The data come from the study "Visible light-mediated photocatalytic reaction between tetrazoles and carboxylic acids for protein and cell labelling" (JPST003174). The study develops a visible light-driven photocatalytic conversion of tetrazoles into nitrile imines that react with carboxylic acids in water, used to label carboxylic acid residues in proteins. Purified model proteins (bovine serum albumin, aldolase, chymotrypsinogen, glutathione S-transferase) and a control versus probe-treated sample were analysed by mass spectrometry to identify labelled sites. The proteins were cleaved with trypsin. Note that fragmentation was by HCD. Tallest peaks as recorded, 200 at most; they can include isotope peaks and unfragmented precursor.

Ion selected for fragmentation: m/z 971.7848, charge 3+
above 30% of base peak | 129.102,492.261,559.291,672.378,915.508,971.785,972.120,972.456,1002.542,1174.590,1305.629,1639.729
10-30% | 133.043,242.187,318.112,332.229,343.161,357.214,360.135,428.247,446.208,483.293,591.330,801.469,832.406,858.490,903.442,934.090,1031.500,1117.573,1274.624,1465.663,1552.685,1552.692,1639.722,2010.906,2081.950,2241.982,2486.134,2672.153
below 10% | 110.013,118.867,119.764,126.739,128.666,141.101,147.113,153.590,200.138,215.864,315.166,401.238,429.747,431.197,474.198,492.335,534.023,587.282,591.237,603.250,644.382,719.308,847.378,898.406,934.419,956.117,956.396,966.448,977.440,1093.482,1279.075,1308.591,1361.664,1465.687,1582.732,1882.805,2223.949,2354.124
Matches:
* IKDAMIC[Carbamidomethyl]AGASGVSSC[Carbamidomethyl]MGDSGGPLVC[Carbamidomethyl]K[Carbamidomethyl]K: 0.90
Modified residues: carbamidomethylation on C7, carbamidomethylation on C16, carbamidomethylation on C26 and carbamidomethylation on K27 | Molecular formula: C117H201N35O41S5 | Mass error: +0.1 ppm | Bonds covered: 25 of 27 | Precursor neutral mass: 2912.333 Da | Residues whose order the peaks leave open: G12-V13, P23-L24
Fragment assignments: 129.102 y1-H2O; 133.043 immonium C(cam); 147.113 y1; 242.187 b2; 315.166 KDA internal; 318.112 DAM internal; 332.229 y2; 357.214 b3; 360.135 C[Carbamidomethyl]AGA internal; 401.238 y6(2+); 428.247 b4; 429.747 y7(2+); 431.197 DAMI internal; 446.208 KDAM internal; 492.261 y3; 559.291 b5; 591.330 y4; 644.382 a6; 672.378 b6; 801.469 y6; 832.406 b7; 858.490 y7; 898.406 y17(2+); 903.442 b8; 915.508 y8; 934.090 y27(3+); 934.419 y27(3+) M+1; 956.396 b19(2+); 971.785 precursor(3+); 972.120 precursor(3+) M+1; 972.456 precursor(3+) M+2; 977.440 y19(2+); 1002.542 y9; 1031.500 b10; 1117.573 y10; 1174.590 y11; 1274.624 b13; 1279.075 y25(2+); 1305.629 y12; 1361.664 b14; 1465.663 y13; 1552.692 y14; 1639.722 y15; 2010.906 y20; 2081.950 y21; 2223.949 y22-H2O; 2241.982 y22; 2672.153 y26